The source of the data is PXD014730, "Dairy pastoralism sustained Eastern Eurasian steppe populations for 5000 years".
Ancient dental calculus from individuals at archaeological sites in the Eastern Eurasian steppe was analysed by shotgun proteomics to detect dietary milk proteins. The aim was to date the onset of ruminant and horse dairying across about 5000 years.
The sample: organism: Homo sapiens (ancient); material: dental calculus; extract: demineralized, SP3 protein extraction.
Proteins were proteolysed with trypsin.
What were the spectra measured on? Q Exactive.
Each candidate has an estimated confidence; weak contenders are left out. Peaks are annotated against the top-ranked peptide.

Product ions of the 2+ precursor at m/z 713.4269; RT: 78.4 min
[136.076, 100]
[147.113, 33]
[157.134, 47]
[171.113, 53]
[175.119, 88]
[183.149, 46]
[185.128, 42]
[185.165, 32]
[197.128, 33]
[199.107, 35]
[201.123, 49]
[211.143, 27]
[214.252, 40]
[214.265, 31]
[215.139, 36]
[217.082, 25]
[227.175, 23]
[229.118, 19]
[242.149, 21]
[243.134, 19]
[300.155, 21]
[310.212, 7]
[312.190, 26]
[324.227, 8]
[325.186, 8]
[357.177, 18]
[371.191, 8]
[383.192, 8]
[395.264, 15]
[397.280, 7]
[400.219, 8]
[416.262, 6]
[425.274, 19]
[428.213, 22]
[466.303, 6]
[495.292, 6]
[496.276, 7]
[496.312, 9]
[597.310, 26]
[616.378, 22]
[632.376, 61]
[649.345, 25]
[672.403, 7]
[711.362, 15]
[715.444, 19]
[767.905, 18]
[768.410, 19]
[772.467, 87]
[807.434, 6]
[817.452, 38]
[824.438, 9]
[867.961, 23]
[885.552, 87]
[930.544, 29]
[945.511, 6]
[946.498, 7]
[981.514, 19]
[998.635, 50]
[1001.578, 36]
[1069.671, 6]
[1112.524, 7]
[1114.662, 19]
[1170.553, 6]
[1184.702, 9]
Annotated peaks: y1 +R (175.119), y4 +AVA (416.262), y6 +SL (616.378), y7 +V (715.444), y8 +G (772.467), y9 +L (885.552), y10 +I (998.635), y11 +A (1069.671), y12 +N(+0.98) (1184.702), b2 +LG (171.113), b3 +A (242.149), b4 +N(+0.98) (357.177), b5 +A (428.213), a5 (400.219), internal N(+0.98)AI (300.155), internal AN(+0.98)AI (371.191)
Peptide: LGAN(+0.98)AILGVSLAVAR
Confidence: weak, 50%
Competing matches: LGAN(+0.98)AILGVSIAVAR - weak, 50%
These differ only by I and L, which have the same mass.